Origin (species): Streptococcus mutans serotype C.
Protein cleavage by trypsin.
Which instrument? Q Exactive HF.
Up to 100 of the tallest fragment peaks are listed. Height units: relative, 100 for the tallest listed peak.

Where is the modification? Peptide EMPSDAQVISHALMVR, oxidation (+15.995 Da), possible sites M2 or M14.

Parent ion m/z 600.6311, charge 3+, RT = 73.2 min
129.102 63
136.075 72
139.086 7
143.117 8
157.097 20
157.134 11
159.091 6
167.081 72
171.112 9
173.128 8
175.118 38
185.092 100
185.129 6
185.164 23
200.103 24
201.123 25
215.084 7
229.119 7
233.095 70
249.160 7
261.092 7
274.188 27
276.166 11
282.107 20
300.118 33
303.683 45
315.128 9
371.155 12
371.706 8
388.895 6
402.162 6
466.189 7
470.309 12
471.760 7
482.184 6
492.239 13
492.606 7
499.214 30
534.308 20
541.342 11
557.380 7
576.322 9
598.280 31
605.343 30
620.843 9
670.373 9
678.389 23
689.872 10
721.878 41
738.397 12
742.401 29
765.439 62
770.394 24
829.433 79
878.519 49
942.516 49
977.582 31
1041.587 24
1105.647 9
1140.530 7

The site is M14, and the peptide is written EMPSDAQVISHALM(ox)VR. With the modification on M14 there is a fit to y_13++ at 721.878, y_7 at 829.433 and y_8 at 942.516; with it on M2 there is not.

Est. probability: 0.99
Peak labels: y_7 = 829.433 | a_2 = 233.095 | y_7-CH4SO = 765.439 | y_8-CH4SO = 878.519 | y_8 = 942.516 | y_13++ = 721.878 | y_1 = 175.118 | internal PSD = 300.118 | y_9-CH4SO = 977.582 | b_11++ = 598.280 | y_5 = 605.343 | internal PSDAQ = 499.214 | y_6 = 742.401 | y_2 = 274.188 | y_9 = 1041.587 | y_14++ = 770.394 | internal PSD-H2O = 282.107 | y_4 = 534.308 | y_4-CH4SO = 470.309 | y_14-CH4SO++ = 738.397 | internal PSDA = 371.155 | y_5-CH4SO = 541.342 | y_13-CH4SO++ = 689.872 | y_11++ = 620.843 | internal DAQ = 315.128 | y_10-H2O++ = 576.322 | y_10-CH4SO = 1105.647 | y_6++ = 371.706 | y_8++ = 471.760 | b_2 = 261.092 | internal SDAQ = 402.162